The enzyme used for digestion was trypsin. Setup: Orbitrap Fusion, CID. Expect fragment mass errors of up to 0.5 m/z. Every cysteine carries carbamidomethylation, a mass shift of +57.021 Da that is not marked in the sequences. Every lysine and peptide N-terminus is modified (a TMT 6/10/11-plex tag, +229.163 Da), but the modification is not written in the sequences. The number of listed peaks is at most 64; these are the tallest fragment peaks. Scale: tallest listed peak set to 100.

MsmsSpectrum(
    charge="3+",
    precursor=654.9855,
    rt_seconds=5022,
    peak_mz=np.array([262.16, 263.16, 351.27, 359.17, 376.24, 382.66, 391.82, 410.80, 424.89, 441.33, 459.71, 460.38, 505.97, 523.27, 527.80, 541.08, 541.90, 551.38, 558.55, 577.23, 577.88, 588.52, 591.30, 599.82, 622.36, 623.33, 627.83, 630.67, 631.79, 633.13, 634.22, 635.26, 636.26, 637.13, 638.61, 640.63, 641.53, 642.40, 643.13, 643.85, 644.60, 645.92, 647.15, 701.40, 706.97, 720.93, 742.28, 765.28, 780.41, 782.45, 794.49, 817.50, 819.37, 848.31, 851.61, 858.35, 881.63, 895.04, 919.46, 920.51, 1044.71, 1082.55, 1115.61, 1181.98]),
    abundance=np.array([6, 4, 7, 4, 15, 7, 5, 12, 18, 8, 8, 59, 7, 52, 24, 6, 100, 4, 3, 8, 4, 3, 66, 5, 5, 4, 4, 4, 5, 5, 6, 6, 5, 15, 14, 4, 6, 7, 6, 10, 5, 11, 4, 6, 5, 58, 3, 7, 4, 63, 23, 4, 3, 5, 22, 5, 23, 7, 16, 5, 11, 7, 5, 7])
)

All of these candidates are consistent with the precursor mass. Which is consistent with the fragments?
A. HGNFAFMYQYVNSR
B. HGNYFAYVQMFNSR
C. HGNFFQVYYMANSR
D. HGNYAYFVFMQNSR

Option B.

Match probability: 99%
Labelled peaks: [(376.24, "y3+"), (424.89, "b5++"), (441.33, "y7++"), (460.38, "b6++"), (523.27, "y4+"), (541.90, "b7++"), (558.55, "y9++"), (591.30, "b8++"), (701.40, "b4+"), (720.93, "b10++"), (782.45, "y6+"), (794.49, "b11++"), (851.61, "b12++"), (881.63, "y7+"), (895.04, "b13++"), (919.46, "b6+"), (920.51, "b6+ 13C"), (1044.71, "y8+"), (1082.55, "b7+"), (1115.61, "y9+")]